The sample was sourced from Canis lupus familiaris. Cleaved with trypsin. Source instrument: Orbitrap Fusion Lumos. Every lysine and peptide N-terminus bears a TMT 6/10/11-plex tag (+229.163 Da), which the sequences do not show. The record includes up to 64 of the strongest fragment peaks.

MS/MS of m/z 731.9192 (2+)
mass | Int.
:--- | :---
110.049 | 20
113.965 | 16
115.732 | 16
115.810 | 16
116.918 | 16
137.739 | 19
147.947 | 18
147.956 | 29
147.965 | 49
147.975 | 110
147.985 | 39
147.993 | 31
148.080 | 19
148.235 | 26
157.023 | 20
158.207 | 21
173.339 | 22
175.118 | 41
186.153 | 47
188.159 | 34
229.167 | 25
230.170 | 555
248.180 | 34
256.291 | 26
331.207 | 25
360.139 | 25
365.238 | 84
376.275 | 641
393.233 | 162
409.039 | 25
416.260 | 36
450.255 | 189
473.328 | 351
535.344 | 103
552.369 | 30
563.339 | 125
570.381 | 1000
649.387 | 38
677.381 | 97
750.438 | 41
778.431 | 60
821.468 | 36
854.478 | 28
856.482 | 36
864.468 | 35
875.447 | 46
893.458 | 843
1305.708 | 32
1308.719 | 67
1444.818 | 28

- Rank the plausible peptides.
  YGINTDPPK (prob. 99%)

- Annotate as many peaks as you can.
  y1 +K 376.275, y2 +P 473.328, y3 +P 570.381, b1 +Y 393.233, b2 +G 450.255, b3 +I 563.339, b4 +N 677.381, b5 +T 778.431, b6 +D 893.458, y3-H2O 552.369, b6-H2O 875.447, a1 365.238, a3 535.344, a4 649.387, a5 750.438, intact tag 230.170

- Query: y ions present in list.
  y1, y2 and y3.

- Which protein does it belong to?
  Splicing factor 3B subunit 6 (LOC119874741, A0A8C0QGX1), residues 117 to 125.

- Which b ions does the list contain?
  b1, b2, b3, b4, b5 and b6.